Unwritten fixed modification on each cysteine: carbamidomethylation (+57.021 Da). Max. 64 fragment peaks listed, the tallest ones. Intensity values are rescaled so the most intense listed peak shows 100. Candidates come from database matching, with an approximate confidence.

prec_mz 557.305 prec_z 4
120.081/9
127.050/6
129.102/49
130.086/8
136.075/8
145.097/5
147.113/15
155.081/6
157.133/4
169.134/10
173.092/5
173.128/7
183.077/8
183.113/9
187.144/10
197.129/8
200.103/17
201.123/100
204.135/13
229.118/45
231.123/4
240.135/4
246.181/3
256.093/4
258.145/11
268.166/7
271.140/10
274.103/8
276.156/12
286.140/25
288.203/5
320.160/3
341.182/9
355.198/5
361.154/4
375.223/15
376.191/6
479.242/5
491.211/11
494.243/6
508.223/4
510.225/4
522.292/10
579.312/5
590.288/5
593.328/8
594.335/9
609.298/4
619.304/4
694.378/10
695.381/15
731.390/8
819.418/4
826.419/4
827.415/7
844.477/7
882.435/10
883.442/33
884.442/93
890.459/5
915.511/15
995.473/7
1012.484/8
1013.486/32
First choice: GDTITVKPVASPGIATVKDGN[+0.9840]GK
P(correct): 85%
Formula: C96H164N26O34; Intensity explained: 16%; Cleavages seen: 8 of 22; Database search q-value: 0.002; Observed mass: 2225.191 Da; Residues whose order the peaks leave open: G1-T3, I4-S11, P12-I14, T16-V17, D19-N21
Peaks accounted for:
- y(1), 147.113
- y(2), 204.135
- y(5), 491.211
- y(6), 619.304
- y(8), 819.418
- y(9), 890.459
- y(12)^2+, 579.312
- b(3), 274.103
- y(1)-18, 129.102
- y(1)-17, 130.086
- b(3)-18, 256.093

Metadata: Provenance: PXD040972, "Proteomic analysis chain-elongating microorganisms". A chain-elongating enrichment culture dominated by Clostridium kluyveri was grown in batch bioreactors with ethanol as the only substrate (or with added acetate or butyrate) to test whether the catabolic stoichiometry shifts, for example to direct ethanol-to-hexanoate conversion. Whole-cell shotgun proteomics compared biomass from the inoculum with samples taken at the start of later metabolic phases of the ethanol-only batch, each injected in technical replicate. Conditions of this sample: organism: Clostridium kluyveri-dominated enrichment culture; material: cell pellet; medium: mineral medium. Digested with trypsin. Mass spectrometer: Q Exactive. Fragmentation method: HCD.